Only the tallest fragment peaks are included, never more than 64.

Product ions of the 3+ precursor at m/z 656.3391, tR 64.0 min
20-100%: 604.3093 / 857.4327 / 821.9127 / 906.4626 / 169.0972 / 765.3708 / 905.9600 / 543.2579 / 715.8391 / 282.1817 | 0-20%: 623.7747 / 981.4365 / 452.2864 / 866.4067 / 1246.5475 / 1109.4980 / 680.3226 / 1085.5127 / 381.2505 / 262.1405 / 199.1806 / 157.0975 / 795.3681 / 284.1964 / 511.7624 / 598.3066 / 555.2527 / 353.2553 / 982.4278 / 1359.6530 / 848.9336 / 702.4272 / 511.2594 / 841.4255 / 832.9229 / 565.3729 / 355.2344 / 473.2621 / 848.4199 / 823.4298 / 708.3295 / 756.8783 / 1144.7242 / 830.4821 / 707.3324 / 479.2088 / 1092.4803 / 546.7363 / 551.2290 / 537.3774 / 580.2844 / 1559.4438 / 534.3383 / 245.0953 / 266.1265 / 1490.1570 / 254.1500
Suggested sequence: GVPALVAIHQDASGTC(cam)KDK, 0.99
Modifications: carbamidomethylation on C16; Formula: C83H139N25O28S; Calculated monoisotopic mass: 1965.9942 Da; Error: +0.6 ppm; Bonds covered: 13 of 18; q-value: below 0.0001; Protein match: Ketol-acid reductoisomerase (NADP(+)) (ilvC, O67289); Location: 146-164; Protein's organism: Aquifex aeolicus; Order taken from the database: G1-V2, G14-K17, D18-K19
Fragment matches:
157.0975: b2
169.0972: int. PA
254.1500: b3
262.1405: y2
266.1265: int. HQ
282.1817: int. PAL
284.1964: int. ALV
355.2344: int. ALVA
381.2505: int. VPAL
452.2864: int. PALVA
546.7363: y10-NH3(2+)
555.2527: y10(2+)
565.3729: int. PALVAI
604.3093: y17(3+)
623.7747: y11(2+)
680.3226: y12(2+)
707.3324: y13-NH3(2+)
708.3295: y6
715.8391: y13(2+)
765.3708: y14(2+)
795.3681: y7
821.9127: y15(2+)
848.4199: y16-H2O(2+)
848.9336: y16-NH3(2+)
857.4327: y16(2+)
866.4067: y8
905.9600: y17(2+)
906.4626: y17(2+) iso1
981.4365: y9
1092.4803: y10-NH3
1109.4980: y10
1246.5475: y11
1359.6530: y12

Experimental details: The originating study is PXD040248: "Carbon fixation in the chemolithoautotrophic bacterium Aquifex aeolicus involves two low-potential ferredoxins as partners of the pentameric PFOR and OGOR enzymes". Source species: Aquifex aeolicus. Sample conditions: strain: VF5; material: cells; medium: SME mineral medium with H2/CO2 and thiosulfate; time: late exponential phase; extract: soluble fraction. The peptides result from digestion with trypsin. Acquisition details: instrument Q Exactive, fragmentation HCD.